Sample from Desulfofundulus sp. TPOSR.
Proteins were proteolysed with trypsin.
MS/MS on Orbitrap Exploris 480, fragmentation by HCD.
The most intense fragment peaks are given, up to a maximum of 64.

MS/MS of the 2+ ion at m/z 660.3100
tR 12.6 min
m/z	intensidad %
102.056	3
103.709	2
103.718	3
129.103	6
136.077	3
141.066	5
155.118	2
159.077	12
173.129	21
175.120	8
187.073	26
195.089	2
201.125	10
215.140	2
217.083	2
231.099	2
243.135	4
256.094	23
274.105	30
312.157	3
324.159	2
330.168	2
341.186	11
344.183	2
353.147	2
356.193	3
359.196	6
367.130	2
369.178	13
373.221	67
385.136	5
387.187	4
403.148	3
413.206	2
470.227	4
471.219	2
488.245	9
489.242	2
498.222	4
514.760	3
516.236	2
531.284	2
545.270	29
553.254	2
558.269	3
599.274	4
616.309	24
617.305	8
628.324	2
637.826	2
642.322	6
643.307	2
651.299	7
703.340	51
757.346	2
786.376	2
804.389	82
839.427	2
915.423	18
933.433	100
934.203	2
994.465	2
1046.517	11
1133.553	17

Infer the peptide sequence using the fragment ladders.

The precursor ion (m/z 660.3100, charge 2+) has a neutral mass of 1318.605 Da.

From the C-terminus, the y series, with water plus one proton (19.018) as its origin:
y1 175.120: +156.102 = R
y3 373.221: +198.101 = a gap that may be P + T (this step gives no order)
y4 488.245: +115.024 = D
y5 545.270: +57.025 = G
y6 616.309: +71.039 = A
y7 703.340: +87.031 = S
y8 804.389: +101.049 = T
y9 933.433: +129.044 = E
y10 1046.517: +113.084 = L/I
y11 1133.553: +87.036 = S
What remains between the final y ion and the whole peptide (MH+)? 186.06 = a gap that may be W, or A + D, or E + G (this step gives no order)

We read the b series from the N-terminus, starting from a proton (1.007):
b? 187.073: +186.066 = a gap that may be W, or A + D, or E + G (this step gives no order)
b? 274.105: +87.032 = S
b? 387.187: +113.082 = L/I
b? 516.236: +129.049 = E

Reading, N- to C-terminus: (186.066 Da)SLETSAGD(198.101 Da)R (unresolved stretches are given as masses). Leu and Ile weigh the same, so both are written L.

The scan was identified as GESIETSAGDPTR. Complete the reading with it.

Gap 186.066 -> GE (186.064)
Gap 198.101 -> PT (198.100)
The whole peptide comes to 1318.600 Da, against 1318.605 measured.

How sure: 0.99
Fragment assignments: 102.056 E immonium, 159.077 a2, 173.129 int(SI-CO), 175.120 y1, 187.073 b2, 201.125 int(SI), 215.140 int(IE-CO), 217.083 int(ES), 231.099 int(ET), 243.135 int(IE), 256.094 b3-H2O, 274.105 b3, 312.157 int(ESI-H2O), 330.168 int(ESI), 344.183 int(IET), 356.193 y3-NH3, 359.196 a4, 369.178 b4-H2O, 373.221 y3, 387.187 b4, 471.219 y4-NH3, 488.245 y4, 498.222 b5-H2O, 514.760 y10-H2O++, 516.236 b5, 545.270 y5, 558.269 y11-H2O++, 599.274 b6-H2O, 616.309 y6, 651.299 precursor-H2O++, 703.340 y7, 757.346 b8-H2O, 786.376 y8-H2O, 804.389 y8, 915.423 y9-H2O, 933.433 y9, 1046.517 y10, 1133.553 y11